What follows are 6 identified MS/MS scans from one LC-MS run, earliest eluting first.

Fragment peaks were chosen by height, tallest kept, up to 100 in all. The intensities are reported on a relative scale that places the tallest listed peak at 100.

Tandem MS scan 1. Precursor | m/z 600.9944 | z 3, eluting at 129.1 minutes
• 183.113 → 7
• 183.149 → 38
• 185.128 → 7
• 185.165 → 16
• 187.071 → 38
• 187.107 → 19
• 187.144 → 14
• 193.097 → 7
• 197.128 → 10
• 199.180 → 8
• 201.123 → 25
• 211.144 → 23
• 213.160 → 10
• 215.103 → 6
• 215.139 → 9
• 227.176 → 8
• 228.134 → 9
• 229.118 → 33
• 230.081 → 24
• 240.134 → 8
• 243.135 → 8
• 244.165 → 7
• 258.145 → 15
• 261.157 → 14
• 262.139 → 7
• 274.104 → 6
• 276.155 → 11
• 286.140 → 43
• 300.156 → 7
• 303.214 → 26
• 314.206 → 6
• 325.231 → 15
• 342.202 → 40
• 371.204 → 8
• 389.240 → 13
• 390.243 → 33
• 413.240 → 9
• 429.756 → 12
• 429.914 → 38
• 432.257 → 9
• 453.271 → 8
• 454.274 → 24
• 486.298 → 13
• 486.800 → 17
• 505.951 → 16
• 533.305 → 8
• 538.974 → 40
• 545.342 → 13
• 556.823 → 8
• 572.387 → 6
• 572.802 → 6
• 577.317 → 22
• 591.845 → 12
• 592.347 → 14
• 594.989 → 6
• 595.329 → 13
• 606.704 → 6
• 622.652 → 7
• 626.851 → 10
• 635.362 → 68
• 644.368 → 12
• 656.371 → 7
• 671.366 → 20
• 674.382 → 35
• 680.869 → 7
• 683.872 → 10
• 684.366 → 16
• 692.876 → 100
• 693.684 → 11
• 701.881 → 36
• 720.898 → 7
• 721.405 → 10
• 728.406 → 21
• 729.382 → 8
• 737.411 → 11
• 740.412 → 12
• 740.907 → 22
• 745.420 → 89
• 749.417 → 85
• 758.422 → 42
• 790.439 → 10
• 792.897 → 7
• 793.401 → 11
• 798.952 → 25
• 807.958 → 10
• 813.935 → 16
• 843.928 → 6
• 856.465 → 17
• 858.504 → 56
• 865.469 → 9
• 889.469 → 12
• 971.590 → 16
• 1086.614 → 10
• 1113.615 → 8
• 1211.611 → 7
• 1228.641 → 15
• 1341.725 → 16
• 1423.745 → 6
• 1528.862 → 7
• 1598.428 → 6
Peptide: ADVLDSALLRPGRFDR
Certainty: good
PTMs: none
Monoisotopic mass: 1799.9642 Da
Intensity explained: 36%
Backbone bonds with an ion: 6 of 15
Peak annotations:
mz,ion
187.07,b2
258.15,a3
274.10,int. DSA
286.14,b3
505.95,y13+++
538.97,y14+++
556.82,y9-NH3++
577.32,y15+++
591.85,y10-H2O++
592.35,y10-H2O++ 13C
594.99,parent-H2O+++
635.36,y11-H2O++
644.37,y11++
692.88,y12-H2O++
701.88,y12++
729.38,y6-H2O
749.42,y13-H2O++
758.42,y13++
798.95,y14-H2O++
807.96,y14++
813.94,b15++
856.47,y15-H2O++
865.47,y15++

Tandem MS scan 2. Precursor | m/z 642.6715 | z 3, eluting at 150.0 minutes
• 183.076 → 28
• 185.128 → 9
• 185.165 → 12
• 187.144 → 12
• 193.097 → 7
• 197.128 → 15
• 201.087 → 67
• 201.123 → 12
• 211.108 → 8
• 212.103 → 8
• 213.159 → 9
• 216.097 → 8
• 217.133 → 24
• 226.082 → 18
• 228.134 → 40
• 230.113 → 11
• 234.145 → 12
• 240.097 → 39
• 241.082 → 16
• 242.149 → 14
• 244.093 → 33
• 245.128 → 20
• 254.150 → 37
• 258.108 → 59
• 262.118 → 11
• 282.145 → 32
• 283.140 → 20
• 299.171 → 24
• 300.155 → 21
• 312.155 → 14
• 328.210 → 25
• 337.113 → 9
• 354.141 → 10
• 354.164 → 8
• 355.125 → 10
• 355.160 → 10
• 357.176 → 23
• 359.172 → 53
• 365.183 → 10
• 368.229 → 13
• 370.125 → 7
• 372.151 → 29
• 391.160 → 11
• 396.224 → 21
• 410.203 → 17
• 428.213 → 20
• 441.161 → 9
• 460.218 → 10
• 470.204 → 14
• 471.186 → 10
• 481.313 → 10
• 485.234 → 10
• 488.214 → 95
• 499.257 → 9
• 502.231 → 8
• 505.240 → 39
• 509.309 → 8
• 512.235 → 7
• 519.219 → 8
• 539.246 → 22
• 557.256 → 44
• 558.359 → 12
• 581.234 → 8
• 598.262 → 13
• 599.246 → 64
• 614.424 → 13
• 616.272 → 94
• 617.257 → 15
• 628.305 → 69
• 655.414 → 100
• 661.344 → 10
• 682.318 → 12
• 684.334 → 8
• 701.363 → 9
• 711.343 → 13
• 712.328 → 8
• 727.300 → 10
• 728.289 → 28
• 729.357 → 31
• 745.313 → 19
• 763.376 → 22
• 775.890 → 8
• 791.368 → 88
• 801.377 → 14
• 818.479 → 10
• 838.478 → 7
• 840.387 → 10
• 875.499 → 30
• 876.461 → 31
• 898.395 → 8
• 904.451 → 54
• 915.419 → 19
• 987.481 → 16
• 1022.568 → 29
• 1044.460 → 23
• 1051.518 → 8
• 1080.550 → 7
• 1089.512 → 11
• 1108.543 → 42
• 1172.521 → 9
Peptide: RENVEYIFGYPGGALLK
Certainty: good
PTMs: none
Monoisotopic mass: 1925.0047 Da
Intensity explained: 29%
Backbone bonds with an ion: 9 of 16
Peak annotations:
mz,ion
187.14,y3++
212.10,int. PGG
242.15,int. GAL
283.14,int. PGGA
299.17,int. GGAL
328.21,y7++
396.22,int. PGGAL
499.26,b4
509.31,int. PGGALL
558.36,y6
628.31,b5
655.41,y7
763.38,a6
791.37,b6
818.48,y8
875.50,y9
876.46,y16-H2O++
904.45,b7
1022.57,y10
1051.52,b8
1080.55,a9
1108.54,b9

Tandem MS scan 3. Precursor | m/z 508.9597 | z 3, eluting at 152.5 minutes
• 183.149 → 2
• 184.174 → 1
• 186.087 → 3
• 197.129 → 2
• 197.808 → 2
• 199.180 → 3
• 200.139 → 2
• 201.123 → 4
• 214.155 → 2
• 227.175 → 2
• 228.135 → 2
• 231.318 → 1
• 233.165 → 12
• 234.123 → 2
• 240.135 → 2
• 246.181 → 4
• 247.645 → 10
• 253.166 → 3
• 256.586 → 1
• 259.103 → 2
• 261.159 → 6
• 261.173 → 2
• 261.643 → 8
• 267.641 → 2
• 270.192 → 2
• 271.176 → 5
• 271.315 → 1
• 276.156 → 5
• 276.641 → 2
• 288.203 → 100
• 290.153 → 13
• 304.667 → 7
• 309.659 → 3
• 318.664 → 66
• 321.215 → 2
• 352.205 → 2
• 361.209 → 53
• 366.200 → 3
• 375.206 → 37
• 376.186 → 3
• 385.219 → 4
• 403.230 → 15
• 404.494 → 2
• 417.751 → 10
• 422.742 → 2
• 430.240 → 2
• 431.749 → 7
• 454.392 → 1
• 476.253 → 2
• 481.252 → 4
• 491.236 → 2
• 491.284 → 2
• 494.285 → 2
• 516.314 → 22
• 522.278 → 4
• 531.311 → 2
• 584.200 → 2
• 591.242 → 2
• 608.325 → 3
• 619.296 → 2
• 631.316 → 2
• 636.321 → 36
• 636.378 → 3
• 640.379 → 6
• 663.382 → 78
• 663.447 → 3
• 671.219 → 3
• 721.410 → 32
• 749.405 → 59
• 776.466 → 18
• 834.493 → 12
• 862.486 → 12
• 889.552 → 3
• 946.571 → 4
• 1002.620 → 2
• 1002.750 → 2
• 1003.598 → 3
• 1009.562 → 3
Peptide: IRDHGGLIFIDLR
Certainty: firm
PTMs: none
Monoisotopic mass: 1523.8572 Da
Intensity explained: 78%
Backbone bonds with an ion: 10 of 12
Peak annotations:
mz,ion
199.18,int. LI-CO
227.18,int. LI
228.14,int. GGL
233.17,int. IF-CO
253.17,b2-NH3
261.16,int. IF
261.64,b4++
270.19,b2
271.18,y2-NH3
288.20,y2
290.15,b5++
309.66,b6-H2O++
318.66,b6++
366.20,b7-H2O++
375.21,b7++
376.19,int. FID
385.22,b3
403.23,y3
422.74,b8-H2O++
431.75,b8++
494.29,a4
516.31,y4
522.28,b4
608.33,a6
619.30,b6-NH3
636.32,b6
663.38,y5
721.41,a7
749.41,b7
776.47,y6
834.49,a8
862.49,b8
889.55,y7
946.57,y8
1003.60,y9
1009.56,b9

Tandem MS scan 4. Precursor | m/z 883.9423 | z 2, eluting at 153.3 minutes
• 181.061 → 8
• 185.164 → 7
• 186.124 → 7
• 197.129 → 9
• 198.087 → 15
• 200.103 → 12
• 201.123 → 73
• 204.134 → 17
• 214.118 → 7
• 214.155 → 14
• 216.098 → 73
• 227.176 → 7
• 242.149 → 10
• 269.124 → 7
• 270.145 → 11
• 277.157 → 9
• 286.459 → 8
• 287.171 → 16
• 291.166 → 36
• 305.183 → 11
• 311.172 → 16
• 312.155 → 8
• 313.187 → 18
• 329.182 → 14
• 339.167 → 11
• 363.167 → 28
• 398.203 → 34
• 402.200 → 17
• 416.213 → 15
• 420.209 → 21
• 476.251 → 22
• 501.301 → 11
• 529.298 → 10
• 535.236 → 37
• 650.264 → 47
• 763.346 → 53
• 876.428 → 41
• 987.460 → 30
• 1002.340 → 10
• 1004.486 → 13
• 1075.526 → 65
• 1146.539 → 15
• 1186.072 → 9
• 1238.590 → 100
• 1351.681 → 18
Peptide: SLSQIYAQLIDDESGK
Certainty: firm
PTMs: none
Monoisotopic mass: 1765.8734 Da
Intensity explained: 88%
Backbone bonds with an ion: 12 of 15
Peak annotations:
mz,ion
186.12,y2-H2O
198.09,int. SQ-H2O
200.10,int. AQ
201.12,b2
204.13,y2
214.16,int. QI-CO
216.10,int. SQ
227.18,int. LI
242.15,int. QI
270.15,b3-H2O
277.16,int. IY
291.17,y3
311.17,int. LSQ-H2O
313.19,int. AQL
329.18,int. LSQ
363.17,int. YAQ
398.20,b4-H2O
402.20,y4-H2O
416.21,b4
420.21,y4
476.25,int. QIYA
501.30,a5
529.30,b5
535.24,y5
650.26,y6
763.35,y7
876.43,y8
987.46,y9-NH3
1004.49,y9
1075.53,y10
1238.59,y11
1351.68,y12

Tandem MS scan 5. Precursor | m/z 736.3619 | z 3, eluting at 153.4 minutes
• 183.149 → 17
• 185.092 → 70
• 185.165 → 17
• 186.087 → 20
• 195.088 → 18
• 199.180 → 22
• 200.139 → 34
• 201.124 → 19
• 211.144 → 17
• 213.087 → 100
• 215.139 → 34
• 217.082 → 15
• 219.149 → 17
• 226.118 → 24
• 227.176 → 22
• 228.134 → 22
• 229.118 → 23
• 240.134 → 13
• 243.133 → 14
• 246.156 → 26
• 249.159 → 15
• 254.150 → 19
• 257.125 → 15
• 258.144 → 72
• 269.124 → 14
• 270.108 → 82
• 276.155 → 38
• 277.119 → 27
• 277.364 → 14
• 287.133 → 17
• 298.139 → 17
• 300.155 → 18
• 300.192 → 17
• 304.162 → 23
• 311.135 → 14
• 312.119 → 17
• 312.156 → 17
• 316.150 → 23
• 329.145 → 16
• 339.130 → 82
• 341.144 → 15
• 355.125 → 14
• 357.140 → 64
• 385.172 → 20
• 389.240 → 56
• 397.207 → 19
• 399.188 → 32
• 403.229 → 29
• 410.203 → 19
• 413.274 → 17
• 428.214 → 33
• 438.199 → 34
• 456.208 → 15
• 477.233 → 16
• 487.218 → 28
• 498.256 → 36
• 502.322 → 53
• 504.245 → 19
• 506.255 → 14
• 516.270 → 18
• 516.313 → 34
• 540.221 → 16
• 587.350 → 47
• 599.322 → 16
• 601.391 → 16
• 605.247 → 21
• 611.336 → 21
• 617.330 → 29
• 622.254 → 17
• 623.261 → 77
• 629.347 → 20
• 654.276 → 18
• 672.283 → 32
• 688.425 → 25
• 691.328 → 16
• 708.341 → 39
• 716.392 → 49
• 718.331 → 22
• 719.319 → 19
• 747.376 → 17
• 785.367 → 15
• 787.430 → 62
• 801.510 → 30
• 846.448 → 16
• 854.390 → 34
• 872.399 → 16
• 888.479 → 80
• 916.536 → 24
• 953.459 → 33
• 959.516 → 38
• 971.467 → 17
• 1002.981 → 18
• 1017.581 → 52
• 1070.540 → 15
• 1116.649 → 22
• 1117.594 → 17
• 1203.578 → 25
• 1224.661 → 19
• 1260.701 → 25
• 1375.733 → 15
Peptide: QVFEIMQQDEATAEAIVER
Certainty: firm
PTMs: none
Monoisotopic mass: 2206.0576 Da
Intensity explained: 20%
Backbone bonds with an ion: 12 of 18
Peak annotations:
mz,ion
200.14,a2
228.13,b2
287.13,y2-NH3
304.16,y2
403.23,y3
487.22,b4-NH3
504.25,b4
516.31,y4
587.35,y5
599.32,b5-H2O
617.33,b5
716.39,y6
787.43,y7
888.48,y8
959.52,y9
1070.54,y10-H2O
1203.58,y11

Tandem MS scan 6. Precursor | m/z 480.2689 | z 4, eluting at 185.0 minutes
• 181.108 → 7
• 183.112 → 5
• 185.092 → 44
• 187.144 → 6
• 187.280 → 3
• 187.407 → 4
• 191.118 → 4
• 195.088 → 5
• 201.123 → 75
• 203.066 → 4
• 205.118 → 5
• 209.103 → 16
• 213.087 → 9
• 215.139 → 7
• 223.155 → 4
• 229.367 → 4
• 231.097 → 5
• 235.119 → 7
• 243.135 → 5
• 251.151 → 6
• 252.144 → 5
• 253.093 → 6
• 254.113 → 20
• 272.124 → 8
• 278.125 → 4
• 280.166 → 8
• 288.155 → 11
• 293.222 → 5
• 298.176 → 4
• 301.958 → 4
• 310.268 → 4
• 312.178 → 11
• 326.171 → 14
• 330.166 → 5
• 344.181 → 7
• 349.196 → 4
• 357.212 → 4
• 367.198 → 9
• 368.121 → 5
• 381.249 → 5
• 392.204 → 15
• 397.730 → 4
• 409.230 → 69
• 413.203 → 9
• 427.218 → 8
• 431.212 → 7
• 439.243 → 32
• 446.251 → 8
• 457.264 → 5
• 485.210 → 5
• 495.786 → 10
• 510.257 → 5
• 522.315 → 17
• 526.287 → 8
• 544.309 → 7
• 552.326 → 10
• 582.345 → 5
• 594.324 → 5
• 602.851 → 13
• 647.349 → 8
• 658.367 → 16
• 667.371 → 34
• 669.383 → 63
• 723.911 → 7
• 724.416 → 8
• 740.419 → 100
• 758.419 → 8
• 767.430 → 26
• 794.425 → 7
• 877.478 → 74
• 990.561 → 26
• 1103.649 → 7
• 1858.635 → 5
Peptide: SLSPSIETLLHAFLPHR
Certainty: firm
PTMs: none
Monoisotopic mass: 1917.0472 Da
Intensity explained: 86%
Backbone bonds with an ion: 14 of 16
Peak annotations:
mz,ion
181.11,int. HA-CO
183.11,b2-H2O
185.09,int. SP
187.14,int. TL-CO
201.12,b2
205.12,y3++
209.10,int. HA
213.09,int. ET-H2O
215.14,int. TL
223.16,int. LH-CO
231.10,int. ET
235.12,int. PH
243.14,int. IE
251.15,int. LH
254.11,int. SPS-H2O
272.12,int. SPS
280.17,int. LSP-H2O
288.16,b3
298.18,int. LSP
312.18,y2
326.17,int. IET-H2O
330.17,int. SIE
344.18,int. IET
367.20,b4-H2O
392.20,y3-NH3
409.23,y3
427.22,int. PSIE
431.21,int. SIET
439.24,y7++
457.26,int. IETL
495.79,y8++
522.32,y4
544.31,y14+++
552.33,y9++
602.85,y10++
658.37,y11-H2O++
667.37,y11++
669.38,y5
723.91,y12++
724.42,y12++ 13C
740.42,y6
758.42,y13-H2O++
767.43,y13++
877.48,y7
990.56,y8
1103.65,y9

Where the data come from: Species: Chlorobaculum tepidum TLS. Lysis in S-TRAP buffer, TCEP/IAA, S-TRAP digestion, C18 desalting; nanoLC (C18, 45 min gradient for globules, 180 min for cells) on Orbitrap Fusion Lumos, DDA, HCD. Recorded for this sample: material: whole cell lysate; time: 20 hours post incubation. enzyme=trypsin. The data were collected using HCD fragmentation.